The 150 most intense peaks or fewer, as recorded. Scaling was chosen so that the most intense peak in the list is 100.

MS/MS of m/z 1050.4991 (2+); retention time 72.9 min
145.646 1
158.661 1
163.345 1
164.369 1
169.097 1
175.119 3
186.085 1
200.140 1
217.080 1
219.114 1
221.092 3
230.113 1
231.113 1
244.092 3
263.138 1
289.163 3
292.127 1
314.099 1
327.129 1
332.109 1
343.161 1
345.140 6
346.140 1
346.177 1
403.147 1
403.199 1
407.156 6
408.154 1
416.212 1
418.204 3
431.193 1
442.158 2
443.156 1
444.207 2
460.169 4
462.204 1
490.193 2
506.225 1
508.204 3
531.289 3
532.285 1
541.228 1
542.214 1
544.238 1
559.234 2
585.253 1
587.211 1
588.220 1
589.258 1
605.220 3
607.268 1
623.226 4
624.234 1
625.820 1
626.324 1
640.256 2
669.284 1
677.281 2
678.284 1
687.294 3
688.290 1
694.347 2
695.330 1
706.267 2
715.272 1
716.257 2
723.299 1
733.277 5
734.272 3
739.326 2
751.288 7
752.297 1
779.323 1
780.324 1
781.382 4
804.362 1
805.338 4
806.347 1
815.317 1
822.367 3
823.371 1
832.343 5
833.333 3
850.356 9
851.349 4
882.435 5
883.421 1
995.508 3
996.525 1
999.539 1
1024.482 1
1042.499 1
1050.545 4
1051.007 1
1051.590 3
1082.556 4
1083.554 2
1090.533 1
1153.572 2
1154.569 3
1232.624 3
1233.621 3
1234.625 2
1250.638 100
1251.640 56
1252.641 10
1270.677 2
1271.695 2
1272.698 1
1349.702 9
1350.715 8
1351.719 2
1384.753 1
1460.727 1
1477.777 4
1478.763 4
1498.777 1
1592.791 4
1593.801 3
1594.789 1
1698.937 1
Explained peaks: 169.10: PA internal, 175.12: y1, 217.08: DT internal, 221.09: b2, 244.09: DQ internal, 289.16: y2, 292.13: b3, 314.10: DTD-H2O internal, 327.13: TDQ-H2O internal, 332.11: DTD internal, 343.16: DQV internal, 345.14: TDQ internal, 346.14: TDQ internal+i, 403.15: ADTD internal, 407.16: b4, 418.20: y3, 444.21: TDQV internal, 460.17: DTDQ internal, 490.19: b5-H2O, 508.20: b5, 531.29: y4, 605.22: b6-H2O, 623.23: b6, 624.23: b6+i, 625.82: y11(2+), 626.32: y11(2+)+i, 694.35: y5, 723.30: a7, 733.28: b7-H2O, 751.29: b7, 752.30: b7+i, 781.38: y6, 822.37: a8, 823.37: a8+i, 832.34: b8-H2O, 833.33: b8-NH3, 850.36: b8, 882.44: y7, 995.51: y8, 1082.56: y9, 1083.55: y9+i, 1153.57: y10, 1232.62: y11-H2O, 1233.62: y11-NH3, 1234.63: y11-NH3+i, 1250.64: y11, 1251.64: y11+i, 1252.64: y11+2i, 1349.70: y12, 1350.72: y12+i, 1351.72: y12+2i, 1460.73: y13-NH3, 1477.78: y13, 1592.79: y14, 1593.80: y14+i
Best candidate: YGADTDQVPASLTSYIENR (very strong)
Mods: none; Theoretical neutral mass: 2098.9807 Da; Share of listed intensity explained: 81%; Bond coverage: 17 of 18; Protein: Methylenetetrahydromethanopterin reductase (Pden_1120, A1B134); Species: Paracoccus denitrificans

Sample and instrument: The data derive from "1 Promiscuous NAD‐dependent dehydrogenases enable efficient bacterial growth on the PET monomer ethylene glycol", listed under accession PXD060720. Organism of origin: Paracoccus denitrificans SD1. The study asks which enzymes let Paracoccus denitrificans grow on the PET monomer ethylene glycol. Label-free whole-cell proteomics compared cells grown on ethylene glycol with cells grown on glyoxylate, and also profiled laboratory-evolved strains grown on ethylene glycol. The sample was digested using trypsin. Acquired on Orbitrap Exploris 480 with HCD.